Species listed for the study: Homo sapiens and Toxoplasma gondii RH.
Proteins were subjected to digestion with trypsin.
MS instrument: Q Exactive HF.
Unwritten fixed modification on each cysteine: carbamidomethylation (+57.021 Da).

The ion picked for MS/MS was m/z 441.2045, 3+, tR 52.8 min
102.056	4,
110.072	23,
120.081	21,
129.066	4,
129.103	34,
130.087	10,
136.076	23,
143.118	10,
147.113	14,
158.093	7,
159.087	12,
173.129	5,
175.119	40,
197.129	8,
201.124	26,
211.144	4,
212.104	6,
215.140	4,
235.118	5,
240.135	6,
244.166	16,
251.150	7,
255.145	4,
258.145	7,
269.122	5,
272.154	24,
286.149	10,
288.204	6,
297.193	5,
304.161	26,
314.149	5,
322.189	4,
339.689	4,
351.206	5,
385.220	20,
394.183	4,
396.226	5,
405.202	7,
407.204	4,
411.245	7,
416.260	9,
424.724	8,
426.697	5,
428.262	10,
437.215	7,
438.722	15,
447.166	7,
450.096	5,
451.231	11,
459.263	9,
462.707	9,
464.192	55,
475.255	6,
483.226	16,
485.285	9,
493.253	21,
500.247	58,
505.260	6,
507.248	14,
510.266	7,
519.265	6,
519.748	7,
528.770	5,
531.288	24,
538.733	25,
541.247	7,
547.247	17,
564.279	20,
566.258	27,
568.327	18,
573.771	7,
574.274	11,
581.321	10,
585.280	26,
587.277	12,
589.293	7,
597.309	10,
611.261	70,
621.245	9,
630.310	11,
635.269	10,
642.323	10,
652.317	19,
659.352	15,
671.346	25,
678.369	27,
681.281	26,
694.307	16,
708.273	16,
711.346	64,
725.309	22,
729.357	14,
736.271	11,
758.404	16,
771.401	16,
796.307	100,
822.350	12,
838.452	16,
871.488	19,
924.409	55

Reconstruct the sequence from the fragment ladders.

With a charge of 3+, the precursor at m/z 441.2045 amounts to 1320.592 Da as a neutral molecule.

y series, C-terminal end first, starting from the mass of water plus a proton (19.018):
y1 175.119: +156.101 = R
y2 304.161: +129.042 = E
y3 464.192: +160.031 = C(+57.02)
y4 611.261: +147.069 = F
y5 725.309: +114.048 = N
y6 822.350: +97.041 = P
From the last y ion to the intact peptide (MH+): 499.25 = a stretch that the mass alone does not identify

The b-ion series, read from the N-terminus, with a start of 1.007 (one proton):
b 385.220: +384.213 = a stretch that the mass alone does not identify
b 500.247: +115.027 = D
b 597.309: +97.062 = P
b 711.346: +114.037 = N

Putting the steps together: <gap 384.213>DPNFCER. This is not a full sequence.

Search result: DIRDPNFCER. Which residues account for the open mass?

DIR accounts for the 384.213 gap (calc. 384.212).
Whole peptide: calculated 1320.588 Da, measured 1320.592.

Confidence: 0.99
Assignments:
m/z 175.119: y1
m/z 304.161: y2
m/z 464.192: y3
m/z 611.261: y4
m/z 725.309: y5
m/z 822.350: y6
m/z 547.247: y8²⁺
m/z 385.220: b3
m/z 500.247: b4
m/z 597.309: b5
m/z 711.346: b6
m/z 158.093: y1-NH3
m/z 286.149: y2-H2O
m/z 447.166: y3-NH3
m/z 708.273: y5-NH3
m/z 538.733: y8-NH3²⁺
m/z 483.226: b4-NH3
m/z 694.307: b6-NH3
m/z 201.124: a2
m/z 102.056: imm E
m/z 120.081: imm F